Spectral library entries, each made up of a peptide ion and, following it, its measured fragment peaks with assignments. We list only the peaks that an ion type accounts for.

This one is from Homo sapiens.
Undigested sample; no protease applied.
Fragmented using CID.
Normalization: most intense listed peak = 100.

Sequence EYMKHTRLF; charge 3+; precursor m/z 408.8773
120.080; 20.7 <imm. F>
328.186; 34.5 <y5-H2O++>
336.150; 60.9 <b5-H2O++>
337.191; 41.3 <y5++>
365.862; 14.3 <y8+++>
435.270; 19.7 <y3+>
464.726; 14.4 <b7-H2O++>
466.759; 40.7 <y7++>
521.268; 50.6 <b8-H2O++>
530.272; 74.8 <b8++>
536.318; 100.0 <y4+>
655.369; 14.3 <y5-H2O+>
673.375; 28.1 <y5+>
Match confidence: very high, 99%

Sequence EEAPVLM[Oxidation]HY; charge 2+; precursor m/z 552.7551
312.118; 14.5 <b3-H2O+>
319.138; 5.5 <y2+>
388.193; 100.0 <y6++>
423.711; 22.2 <y7++>
466.175; 26.0 <y3+>
508.240; 52.6 <b5-H2O+>
579.258; 65.7 <y4+>
621.323; 16.7 <b6-H2O+>
678.326; 4.7 <y5+>
768.356; 4.6 <b7-H2O+>
775.380; 42.3 <y6+>
846.418; 9.4 <y7+>
Match confidence: very high, 99%